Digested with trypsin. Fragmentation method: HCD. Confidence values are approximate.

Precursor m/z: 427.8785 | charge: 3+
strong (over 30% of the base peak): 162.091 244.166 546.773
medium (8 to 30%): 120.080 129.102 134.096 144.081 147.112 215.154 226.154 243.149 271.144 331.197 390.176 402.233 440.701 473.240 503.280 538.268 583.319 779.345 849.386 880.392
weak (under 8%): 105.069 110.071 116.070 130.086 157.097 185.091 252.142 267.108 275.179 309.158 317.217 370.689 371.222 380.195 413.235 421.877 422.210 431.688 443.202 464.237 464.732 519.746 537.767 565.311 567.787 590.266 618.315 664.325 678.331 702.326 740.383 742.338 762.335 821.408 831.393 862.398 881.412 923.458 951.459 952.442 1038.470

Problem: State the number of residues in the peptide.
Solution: 11 amino acid residues.

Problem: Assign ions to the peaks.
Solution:
147.112 y1+ +K
244.166 y2+ +P
331.197 y3+ +S
402.233 y4+ +A
503.280 y5+ +T
252.142 y5++
473.240 y9++
546.773 y10++ +F
779.345 b6+
390.176 b6++
880.392 b7+ +T
440.701 b7++
1038.470 b9+ +AS
129.102 y1-H2O+
130.086 y1-NH3+
226.154 y2-H2O+
157.097 y3-H2O++
464.237 y9-H2O++
537.767 y10-H2O++
590.266 b4-NH3+
162.091 a1+
309.158 a2+
421.877 precursor-H2O+++
185.091 internal SP
443.202 internal RNGD
120.080 imm(F)
422.210 precursor-H2O+++ M+1

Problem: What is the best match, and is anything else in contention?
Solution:
* [Acetyl]-FFRNGDTASPK (confidence 99%)

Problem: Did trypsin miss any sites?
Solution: Total missed: 1 (after R3).

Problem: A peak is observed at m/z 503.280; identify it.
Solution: The m/z 503.280 peak is y5+, meaning the last 5 residues (TASPK), charge 1+.

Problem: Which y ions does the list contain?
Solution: y1, y2, y3, y4, y5, y9 and y10.

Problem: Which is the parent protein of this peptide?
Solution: Protein disulfide-isomerase (P4HB, P07237), residues 104 to 114.